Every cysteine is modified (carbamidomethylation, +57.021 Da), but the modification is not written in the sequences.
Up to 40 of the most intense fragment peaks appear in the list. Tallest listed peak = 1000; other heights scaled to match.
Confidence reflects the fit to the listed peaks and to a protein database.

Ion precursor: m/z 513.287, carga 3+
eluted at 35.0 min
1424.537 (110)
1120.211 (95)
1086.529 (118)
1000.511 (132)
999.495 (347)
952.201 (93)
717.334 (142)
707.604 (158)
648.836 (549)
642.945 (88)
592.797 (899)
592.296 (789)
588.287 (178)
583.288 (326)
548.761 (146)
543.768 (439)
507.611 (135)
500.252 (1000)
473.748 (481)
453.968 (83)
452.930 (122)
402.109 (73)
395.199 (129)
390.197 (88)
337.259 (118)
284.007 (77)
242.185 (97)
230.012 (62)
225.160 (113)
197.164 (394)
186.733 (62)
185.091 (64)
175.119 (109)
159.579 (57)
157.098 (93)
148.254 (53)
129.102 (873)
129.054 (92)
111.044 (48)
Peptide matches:
1. KIIPSPGKEHFER [0.99]
Intensity explained: 63%
Precursor neutral mass: 1536.839 Da
Assignments: 175.12 (y1) | 588.29 (y4) | 717.33 (y5) | 999.50 (y8) | 500.25 (y8^2) | 1086.53 (y9) | 543.77 (y9^2) | 592.30 (y10^2) | 395.20 (y10^3) | 648.84 (y11^2) | 242.19 (b2) | 583.29 (y10-18^2) | 225.16 (b2-17) | 337.26 (b3-18) | 507.61 (precursor-17^3) | 157.10 (internal PS-28) | 185.09 (internal PS) | 592.80 (y10^2 M+1)

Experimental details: In terms of species, the sample is from Homo sapiens. Peptides were generated by digestion with trypsin. Note that fragmentation was by HCD.